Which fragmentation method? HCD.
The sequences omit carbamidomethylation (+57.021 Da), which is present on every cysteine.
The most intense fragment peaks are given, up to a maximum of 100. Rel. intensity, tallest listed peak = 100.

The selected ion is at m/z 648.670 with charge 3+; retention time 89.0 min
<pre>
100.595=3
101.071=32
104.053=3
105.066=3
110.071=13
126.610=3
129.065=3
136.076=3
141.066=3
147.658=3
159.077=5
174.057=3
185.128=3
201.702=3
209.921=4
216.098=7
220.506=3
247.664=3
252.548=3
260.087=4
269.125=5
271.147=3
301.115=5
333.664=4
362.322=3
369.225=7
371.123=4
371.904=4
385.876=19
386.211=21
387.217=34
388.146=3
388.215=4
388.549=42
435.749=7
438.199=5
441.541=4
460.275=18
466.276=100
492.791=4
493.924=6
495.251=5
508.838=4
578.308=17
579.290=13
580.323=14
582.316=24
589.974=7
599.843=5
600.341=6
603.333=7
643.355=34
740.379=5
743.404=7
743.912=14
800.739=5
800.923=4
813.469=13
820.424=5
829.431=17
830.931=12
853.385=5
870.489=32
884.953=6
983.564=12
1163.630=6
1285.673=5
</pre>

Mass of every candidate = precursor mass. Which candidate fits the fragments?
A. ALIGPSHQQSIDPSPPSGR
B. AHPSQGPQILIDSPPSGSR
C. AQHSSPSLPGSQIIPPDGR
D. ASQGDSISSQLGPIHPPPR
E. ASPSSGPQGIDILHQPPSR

Selected: D, ASQGDSISSQLGPIHPPPR. Counting the matched b and y ions gives 1 for A, 0 for B, 0 for C, 13 for D and 1 for E.

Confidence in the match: very high, 99%
Annotation:
- 101.071: Q immonium
- 110.071: H immonium
- 141.066: b2-H2O
- 159.077: b2
- 216.098: int(SQ)
- 260.087: int(GDS)
- 269.125: b3-H2O
- 301.115: int(QGD)
- 369.225: y3
- 388.146: int(SQGD)
- 435.749: y8++
- 466.276: y4
- 599.843: y11++
- 600.341: y11++ 13C
- 603.333: y5
- 643.355: y12++
- 743.404: y14++
- 800.923: y15++
- 813.469: y7
- 820.424: y16-H2O++
- 829.431: y16++
- 870.489: y8
- 884.953: y17-NH3++
- 983.564: y9